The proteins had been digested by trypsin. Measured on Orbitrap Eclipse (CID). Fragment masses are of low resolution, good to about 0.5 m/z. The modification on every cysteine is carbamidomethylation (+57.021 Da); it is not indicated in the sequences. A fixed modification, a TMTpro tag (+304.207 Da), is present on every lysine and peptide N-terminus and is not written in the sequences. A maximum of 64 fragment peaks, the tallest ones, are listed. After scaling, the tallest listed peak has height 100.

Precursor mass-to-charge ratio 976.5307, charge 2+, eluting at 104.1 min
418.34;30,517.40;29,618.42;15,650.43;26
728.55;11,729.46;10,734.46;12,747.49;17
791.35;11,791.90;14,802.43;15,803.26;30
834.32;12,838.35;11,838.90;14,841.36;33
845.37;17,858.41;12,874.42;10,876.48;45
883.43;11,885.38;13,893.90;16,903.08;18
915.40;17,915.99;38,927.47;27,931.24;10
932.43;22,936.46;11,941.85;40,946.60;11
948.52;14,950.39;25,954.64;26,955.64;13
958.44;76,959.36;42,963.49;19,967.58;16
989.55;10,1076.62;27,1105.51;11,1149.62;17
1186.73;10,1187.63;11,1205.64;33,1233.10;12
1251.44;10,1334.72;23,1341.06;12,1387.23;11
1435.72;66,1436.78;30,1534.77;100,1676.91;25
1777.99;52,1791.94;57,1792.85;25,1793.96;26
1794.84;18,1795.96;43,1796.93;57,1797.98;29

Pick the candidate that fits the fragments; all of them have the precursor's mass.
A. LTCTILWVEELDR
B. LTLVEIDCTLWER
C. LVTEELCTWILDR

Answer: C
The number of matched b and y ions is 5 for A, 3 for B and 15 for C.

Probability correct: 99%
Peak assignments: 963.49 y7; 1076.62 y8; 1205.64 y9; 1334.72 y10; 1435.72 y11; 1534.77 y12; 418.34 b1; 517.40 b2; 618.42 b3; 747.49 b4; 876.48 b5; 989.55 b6; 1149.62 b7; 1777.99 b12; 1187.63 y9-H2O; 967.58 prec-H2O++